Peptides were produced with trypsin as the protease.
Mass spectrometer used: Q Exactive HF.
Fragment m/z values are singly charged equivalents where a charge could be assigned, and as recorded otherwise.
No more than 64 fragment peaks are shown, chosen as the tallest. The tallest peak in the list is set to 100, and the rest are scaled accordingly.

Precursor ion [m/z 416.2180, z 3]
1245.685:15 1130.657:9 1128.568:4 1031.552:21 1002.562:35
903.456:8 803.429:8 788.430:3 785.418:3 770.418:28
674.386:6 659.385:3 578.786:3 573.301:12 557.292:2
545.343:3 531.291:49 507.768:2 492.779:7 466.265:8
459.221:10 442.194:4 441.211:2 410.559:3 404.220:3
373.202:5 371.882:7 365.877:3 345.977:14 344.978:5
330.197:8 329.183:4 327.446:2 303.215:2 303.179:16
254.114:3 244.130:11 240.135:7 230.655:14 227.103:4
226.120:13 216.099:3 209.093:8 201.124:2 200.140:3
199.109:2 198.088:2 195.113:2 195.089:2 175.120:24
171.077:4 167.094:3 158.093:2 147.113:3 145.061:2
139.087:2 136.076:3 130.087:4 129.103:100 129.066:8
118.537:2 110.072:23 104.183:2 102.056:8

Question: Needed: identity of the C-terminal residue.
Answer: Residue: arginine (R).

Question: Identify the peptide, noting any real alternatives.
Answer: TNKDEKDIQR
Estimated confidence: firm

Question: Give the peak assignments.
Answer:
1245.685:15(?) 1130.657:9(?) 1128.568:4(y9-NH3) 1031.552:21(y8) 1002.562:35(?)
903.456:8(y7) 803.429:8(?) 788.430:3(y6) 785.418:3(?) 770.418:28(y6-H2O)
674.386:6(?) 659.385:3(y5) 578.786:3(?) 573.301:12(y9 2+) 557.292:2(?)
545.343:3(?) 531.291:49(y4) 507.768:2(y8-NH3 2+) 492.779:7(?) 466.265:8(?)
459.221:10(b4) 442.194:4(b4-NH3) 441.211:2(b4-H2O) 410.559:3(?) 404.220:3(?)
373.202:5(?) 371.882:7(?) 365.877:3(?) 345.977:14(?) 344.978:5(?)
330.197:8(y5 2+) 329.183:4(?) 327.446:2(?) 303.215:2(?) 303.179:16(y2)
254.114:3(?) 244.130:11(?) 240.135:7(?) 230.655:14(?) 227.103:4(?)
226.120:13(?) 216.099:3(b2) 209.093:8(?) 201.124:2(?) 200.140:3(?)
199.109:2(?) 198.088:2(b2-H2O) 195.113:2(?) 195.089:2(?) 175.120:24(y1)
171.077:4(?) 167.094:3(?) 158.093:2(y1-NH3) 147.113:3(?) 145.061:2(?)
139.087:2(?) 136.076:3(?) 130.087:4(?) 129.103:100(?) 129.066:8(?)
118.537:2(?) 110.072:23(?) 104.183:2(?) 102.056:8(Imm-E)